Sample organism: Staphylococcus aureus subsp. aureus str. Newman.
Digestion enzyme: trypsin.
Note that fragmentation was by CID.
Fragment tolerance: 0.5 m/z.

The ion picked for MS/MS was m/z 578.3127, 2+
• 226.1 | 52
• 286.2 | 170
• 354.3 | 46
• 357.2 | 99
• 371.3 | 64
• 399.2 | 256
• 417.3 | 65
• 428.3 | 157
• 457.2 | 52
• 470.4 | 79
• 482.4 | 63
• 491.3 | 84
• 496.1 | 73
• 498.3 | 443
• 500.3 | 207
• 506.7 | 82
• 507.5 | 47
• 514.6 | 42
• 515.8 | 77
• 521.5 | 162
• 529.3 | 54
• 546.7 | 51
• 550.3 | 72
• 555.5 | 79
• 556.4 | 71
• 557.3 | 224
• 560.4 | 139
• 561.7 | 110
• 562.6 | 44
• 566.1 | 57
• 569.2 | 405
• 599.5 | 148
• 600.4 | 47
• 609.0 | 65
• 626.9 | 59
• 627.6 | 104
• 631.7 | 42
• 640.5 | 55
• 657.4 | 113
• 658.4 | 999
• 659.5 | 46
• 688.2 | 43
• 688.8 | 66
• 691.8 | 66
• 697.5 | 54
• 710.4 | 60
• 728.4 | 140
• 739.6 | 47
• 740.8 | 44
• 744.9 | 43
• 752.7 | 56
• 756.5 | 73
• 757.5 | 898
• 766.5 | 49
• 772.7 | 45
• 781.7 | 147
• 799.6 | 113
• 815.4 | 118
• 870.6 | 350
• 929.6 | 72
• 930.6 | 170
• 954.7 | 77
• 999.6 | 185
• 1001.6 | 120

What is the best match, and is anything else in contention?
GVEIVTEAMAK[Label:13C(6)15N(2)]
Conf.: very high

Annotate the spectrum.
| m/z | ion |
|---|---|
| 226.1 | y2 |
| 286.2 | b3 |
| 357.2 | y3 |
| 371.3 | a4 |
| 399.2 | b4 |
| 428.3 | y4 |
| 470.4 | a5 |
| 498.3 | b5 |
| 500.3 | y9 2+ |
| 557.3 | y5 |
| 569.2 | precursor-H2O 2+ |
| 599.5 | b6 |
| 600.4 | b6 iso1 |
| 658.4 | y6 |
| 659.5 | y6 iso1 |
| 710.4 | b7-H2O |
| 728.4 | b7 |
| 757.5 | y7 |
| 799.6 | b8 |
| 870.6 | y8 |
| 930.6 | b9 |
| 999.6 | y9 |
| 1001.6 | b10 |